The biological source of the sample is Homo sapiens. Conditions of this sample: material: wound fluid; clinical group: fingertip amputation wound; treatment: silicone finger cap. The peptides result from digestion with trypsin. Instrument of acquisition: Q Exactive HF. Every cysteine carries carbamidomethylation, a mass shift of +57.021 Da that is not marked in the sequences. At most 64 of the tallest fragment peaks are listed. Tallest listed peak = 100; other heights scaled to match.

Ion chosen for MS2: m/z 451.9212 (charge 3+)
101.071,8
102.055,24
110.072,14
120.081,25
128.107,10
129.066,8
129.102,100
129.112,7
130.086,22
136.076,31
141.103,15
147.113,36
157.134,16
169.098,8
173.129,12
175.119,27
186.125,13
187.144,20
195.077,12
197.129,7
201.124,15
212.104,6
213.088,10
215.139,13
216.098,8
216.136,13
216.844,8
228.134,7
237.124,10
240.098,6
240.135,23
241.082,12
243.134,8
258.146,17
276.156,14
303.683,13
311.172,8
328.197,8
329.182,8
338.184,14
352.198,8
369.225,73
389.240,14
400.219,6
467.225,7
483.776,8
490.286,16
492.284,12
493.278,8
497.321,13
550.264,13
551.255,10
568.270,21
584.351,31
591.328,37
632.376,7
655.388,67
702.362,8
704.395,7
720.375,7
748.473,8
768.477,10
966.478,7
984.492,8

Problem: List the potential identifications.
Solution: QELNTIASKPPR
Match confidence: 0.99

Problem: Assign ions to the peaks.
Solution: 175.119: y1 | 369.225: y3 | 497.321: y4 | 584.351: y5 | 655.388: y6 | 328.197: y6++ | 768.477: y7 | 492.284: y9++ | 493.278: b9++ | 352.198: y3-NH3 | 483.776: y9-NH3++ | 240.098: b2-H2O | 241.082: b2-NH3 | 467.225: b4-H2O | 568.270: b5-H2O | 101.071: a1 | 311.172: internal LNT-H2O | 329.182: internal LNT | 400.219: internal NTIA | 102.055: Imm-E | 129.112: Imm-R

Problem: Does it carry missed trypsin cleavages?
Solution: No, none.

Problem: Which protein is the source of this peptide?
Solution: Integrin alpha-M (ITGAM, P11215), residues 298 to 309.

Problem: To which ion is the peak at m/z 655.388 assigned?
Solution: m/z 655.388 is labelled y6, which refers to the last 6 residues (ASKPPR), charge 1+.